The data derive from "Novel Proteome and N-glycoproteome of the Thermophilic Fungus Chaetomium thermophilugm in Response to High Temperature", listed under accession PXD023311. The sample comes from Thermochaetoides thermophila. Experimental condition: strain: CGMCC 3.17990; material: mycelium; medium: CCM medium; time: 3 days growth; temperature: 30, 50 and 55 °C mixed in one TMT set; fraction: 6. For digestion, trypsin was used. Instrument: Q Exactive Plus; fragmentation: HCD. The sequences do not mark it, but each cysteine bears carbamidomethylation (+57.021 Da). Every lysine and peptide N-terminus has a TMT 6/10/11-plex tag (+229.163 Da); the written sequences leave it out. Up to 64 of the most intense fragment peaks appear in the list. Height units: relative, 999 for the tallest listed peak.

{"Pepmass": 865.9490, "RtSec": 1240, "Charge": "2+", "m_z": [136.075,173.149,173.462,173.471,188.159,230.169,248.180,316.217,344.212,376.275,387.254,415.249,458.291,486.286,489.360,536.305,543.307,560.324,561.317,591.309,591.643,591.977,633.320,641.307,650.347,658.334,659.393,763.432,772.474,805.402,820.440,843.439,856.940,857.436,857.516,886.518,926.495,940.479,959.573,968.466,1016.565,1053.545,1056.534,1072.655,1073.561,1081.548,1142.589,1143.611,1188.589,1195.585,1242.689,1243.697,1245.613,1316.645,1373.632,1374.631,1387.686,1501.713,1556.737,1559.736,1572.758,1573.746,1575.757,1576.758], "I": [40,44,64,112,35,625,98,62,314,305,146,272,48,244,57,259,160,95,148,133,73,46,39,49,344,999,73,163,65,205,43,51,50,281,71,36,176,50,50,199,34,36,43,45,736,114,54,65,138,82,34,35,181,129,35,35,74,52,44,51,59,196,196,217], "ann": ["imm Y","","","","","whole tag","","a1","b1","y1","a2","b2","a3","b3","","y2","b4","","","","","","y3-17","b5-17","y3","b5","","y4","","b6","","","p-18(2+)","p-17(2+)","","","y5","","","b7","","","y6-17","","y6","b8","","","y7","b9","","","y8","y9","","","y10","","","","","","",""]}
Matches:
  NAAGN[+0.9840]FYINCK (confidence 99%)
Precursor error: -1.7 ppm | Intensity explained: 72% | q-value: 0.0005 | Protein match: L-glutamate gamma-semialdehyde dehydrogenase (CTHT_0060010, G0SEX2) | Residues: 490-500 | Neutral mass: 1729.883 Da | Order not shown by the fragments: none